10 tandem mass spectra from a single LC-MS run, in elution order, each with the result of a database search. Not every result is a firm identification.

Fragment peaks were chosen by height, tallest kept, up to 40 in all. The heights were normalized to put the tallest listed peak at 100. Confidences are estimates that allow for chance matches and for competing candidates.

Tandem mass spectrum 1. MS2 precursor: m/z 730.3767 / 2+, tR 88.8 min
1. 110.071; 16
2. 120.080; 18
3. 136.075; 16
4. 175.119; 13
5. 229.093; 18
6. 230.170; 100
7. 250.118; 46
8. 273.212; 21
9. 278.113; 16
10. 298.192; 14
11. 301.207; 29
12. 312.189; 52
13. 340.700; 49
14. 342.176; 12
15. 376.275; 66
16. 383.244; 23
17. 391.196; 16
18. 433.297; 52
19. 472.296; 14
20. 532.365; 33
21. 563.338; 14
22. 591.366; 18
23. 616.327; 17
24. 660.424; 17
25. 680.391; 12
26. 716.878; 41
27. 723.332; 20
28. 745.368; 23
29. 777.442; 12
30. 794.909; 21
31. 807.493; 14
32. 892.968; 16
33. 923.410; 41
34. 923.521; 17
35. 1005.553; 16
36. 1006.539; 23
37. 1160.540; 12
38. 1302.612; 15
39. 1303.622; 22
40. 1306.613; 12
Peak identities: none
Putative IDs: no reliable match

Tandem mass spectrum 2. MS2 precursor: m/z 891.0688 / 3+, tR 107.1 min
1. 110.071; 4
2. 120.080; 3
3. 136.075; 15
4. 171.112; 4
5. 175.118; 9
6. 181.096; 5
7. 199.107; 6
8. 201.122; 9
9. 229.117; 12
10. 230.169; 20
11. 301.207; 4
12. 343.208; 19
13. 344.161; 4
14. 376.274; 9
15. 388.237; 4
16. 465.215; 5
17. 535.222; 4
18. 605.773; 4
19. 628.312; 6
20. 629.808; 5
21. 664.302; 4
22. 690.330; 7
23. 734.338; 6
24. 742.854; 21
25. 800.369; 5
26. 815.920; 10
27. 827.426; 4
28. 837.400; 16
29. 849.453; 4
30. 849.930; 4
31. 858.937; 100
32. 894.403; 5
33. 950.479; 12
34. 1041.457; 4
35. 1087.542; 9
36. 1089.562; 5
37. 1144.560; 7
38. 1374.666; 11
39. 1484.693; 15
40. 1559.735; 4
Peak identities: none
Putative IDs: unknown

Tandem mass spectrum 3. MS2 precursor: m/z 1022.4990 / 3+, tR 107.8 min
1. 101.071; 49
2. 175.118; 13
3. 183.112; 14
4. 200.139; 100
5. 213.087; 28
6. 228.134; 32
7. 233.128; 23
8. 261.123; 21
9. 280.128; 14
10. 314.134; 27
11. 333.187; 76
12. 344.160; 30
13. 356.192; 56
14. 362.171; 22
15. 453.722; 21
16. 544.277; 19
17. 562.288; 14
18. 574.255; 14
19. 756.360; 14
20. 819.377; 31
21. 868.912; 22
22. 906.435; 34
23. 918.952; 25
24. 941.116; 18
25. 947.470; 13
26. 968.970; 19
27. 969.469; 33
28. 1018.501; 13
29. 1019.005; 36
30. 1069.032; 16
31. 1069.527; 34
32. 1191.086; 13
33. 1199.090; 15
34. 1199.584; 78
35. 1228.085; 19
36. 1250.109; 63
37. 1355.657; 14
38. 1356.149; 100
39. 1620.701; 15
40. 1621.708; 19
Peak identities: none
Putative IDs: no peptide assigned

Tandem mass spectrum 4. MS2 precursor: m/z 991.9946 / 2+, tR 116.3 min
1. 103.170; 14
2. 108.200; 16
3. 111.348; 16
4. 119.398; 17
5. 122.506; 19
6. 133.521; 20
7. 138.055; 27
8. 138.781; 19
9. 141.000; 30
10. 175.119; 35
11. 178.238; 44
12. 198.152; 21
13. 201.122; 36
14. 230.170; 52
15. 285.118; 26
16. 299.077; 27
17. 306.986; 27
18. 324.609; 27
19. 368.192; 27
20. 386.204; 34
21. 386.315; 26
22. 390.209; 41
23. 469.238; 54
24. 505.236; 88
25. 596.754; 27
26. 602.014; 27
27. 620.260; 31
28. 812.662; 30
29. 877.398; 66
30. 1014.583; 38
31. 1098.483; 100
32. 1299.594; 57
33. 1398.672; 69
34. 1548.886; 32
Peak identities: none
Putative IDs: unidentified

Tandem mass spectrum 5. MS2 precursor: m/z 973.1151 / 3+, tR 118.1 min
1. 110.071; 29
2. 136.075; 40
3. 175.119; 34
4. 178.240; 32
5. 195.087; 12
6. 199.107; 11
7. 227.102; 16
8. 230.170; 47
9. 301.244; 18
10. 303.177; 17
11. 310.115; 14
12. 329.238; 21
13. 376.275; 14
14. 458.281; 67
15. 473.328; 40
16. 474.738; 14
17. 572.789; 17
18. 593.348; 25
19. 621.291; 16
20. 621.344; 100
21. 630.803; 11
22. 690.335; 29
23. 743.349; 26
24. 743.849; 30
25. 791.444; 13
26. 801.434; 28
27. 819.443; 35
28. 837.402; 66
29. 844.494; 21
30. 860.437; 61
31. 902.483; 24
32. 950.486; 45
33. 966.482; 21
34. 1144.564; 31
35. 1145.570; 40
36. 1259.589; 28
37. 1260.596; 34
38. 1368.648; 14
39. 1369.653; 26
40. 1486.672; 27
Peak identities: none
Putative IDs: unidentified

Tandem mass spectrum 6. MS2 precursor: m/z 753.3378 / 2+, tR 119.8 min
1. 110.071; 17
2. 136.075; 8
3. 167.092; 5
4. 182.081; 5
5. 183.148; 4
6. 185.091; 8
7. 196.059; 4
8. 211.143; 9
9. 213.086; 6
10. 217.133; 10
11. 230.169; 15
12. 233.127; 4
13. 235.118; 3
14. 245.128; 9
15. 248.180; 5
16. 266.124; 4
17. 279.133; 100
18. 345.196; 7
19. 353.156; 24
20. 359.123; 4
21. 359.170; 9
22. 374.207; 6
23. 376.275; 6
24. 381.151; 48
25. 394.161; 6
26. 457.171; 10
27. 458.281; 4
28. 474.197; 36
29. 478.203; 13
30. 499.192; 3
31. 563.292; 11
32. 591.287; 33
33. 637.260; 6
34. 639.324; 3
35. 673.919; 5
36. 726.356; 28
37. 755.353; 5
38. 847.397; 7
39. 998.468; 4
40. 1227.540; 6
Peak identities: none
Putative IDs: none found

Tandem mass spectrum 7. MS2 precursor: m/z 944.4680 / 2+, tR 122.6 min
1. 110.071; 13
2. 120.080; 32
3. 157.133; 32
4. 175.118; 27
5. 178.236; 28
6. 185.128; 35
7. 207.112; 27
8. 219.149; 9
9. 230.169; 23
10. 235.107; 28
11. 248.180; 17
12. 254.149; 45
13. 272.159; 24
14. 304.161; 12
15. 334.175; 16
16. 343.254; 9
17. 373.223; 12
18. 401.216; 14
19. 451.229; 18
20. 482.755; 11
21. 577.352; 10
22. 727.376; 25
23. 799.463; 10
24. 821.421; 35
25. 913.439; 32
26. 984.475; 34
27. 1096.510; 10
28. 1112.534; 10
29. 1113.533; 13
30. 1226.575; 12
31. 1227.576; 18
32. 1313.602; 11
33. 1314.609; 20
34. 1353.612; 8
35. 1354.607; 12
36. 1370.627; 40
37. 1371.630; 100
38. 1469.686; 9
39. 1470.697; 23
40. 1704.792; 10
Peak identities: none
Putative IDs: not identified

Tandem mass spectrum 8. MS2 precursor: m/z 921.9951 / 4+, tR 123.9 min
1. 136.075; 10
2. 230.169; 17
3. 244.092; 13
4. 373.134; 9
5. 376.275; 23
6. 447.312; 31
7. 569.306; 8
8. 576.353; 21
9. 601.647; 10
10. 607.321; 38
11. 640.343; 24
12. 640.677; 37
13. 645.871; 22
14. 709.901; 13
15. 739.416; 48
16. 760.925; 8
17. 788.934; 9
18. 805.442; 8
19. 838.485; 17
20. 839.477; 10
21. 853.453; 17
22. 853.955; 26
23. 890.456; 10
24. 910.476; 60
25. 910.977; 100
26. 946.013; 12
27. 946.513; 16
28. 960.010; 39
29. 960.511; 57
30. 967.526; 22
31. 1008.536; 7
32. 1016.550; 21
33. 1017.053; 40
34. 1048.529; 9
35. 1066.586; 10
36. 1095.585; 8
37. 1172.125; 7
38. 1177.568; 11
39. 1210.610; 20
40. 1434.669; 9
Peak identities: none
Putative IDs: none found

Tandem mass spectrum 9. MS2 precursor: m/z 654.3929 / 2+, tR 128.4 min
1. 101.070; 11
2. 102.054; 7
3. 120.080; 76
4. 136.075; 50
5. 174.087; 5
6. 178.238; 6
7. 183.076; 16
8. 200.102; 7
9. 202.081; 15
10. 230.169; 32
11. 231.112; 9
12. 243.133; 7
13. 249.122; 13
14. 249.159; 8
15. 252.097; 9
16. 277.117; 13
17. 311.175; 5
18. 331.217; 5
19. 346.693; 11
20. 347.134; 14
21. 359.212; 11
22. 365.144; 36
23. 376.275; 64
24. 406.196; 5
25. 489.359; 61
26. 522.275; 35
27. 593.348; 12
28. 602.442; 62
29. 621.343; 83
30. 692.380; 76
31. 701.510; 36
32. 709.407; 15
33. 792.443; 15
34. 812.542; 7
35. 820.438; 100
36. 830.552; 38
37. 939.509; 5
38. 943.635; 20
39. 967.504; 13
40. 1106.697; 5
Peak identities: none
Putative IDs: unidentified

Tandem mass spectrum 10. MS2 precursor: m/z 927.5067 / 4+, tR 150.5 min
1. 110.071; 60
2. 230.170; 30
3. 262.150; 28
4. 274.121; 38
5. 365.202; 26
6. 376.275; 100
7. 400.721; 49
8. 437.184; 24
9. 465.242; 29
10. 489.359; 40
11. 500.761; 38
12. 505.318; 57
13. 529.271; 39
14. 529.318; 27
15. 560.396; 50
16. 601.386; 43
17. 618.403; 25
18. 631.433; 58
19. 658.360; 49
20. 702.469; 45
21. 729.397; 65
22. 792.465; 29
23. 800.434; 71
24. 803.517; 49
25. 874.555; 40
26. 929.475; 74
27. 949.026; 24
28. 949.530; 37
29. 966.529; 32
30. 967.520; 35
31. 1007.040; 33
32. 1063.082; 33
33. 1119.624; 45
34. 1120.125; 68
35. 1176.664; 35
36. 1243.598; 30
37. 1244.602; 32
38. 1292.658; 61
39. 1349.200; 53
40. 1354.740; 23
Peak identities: none
Putative IDs: not identified

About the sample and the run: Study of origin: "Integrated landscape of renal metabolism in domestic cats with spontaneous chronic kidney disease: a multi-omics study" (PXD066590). The sample under study is from Felis catus. Conditions of this sample: material: kidney cortex. The sample was digested using trypsin. Acquisition instrument: Orbitrap Fusion Lumos.